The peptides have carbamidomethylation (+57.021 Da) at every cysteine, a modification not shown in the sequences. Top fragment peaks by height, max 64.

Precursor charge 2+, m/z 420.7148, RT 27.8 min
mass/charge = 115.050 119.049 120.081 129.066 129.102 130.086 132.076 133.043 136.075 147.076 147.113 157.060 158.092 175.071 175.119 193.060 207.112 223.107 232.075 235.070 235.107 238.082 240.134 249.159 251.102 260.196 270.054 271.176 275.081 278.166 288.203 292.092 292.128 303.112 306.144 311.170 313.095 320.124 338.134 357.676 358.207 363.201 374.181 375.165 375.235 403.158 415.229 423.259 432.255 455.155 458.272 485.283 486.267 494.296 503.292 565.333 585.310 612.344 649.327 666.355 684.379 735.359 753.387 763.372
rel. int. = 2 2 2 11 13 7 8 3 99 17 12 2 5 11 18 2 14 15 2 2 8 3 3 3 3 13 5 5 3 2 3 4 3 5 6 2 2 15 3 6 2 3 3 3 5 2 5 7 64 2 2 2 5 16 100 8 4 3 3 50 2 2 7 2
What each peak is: y1 175.119 | y2 288.203 | y3 375.235 | y4 432.255 | y5 503.292 | y6 666.355 | y7 753.387 | b2 175.071 | b3 338.134 | y1-NH3 158.092 | y2-NH3 271.176 | y3-NH3 358.207 | y4-NH3 415.229 | y5-H2O 485.283 | y5-NH3 486.267 | y6-NH3 649.327 | b2-H2O 157.060 | b3-H2O 320.124 | a2 147.076 | internal-AG 129.066 | internal-YA-CO 207.112 | internal-SY-CO 223.107 | internal-YA 235.107 | internal-SY 251.102 | internal-YAG 292.128 | imm Y 136.075
Rank 1: SSYAGSLR (confidence 99%)
PTMs: none
Chemical formula: C35H57N11O13
Calculated monoisotopic mass: 839.4137 Da
Precursor error: +1.6 ppm
Matched intensity: 74%
Neutral mass: 839.415 Da
Order taken from the database: none

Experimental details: The sample analysed here came from Homo sapiens. The digestion used trypsin. MS/MS fragmentation: HCD.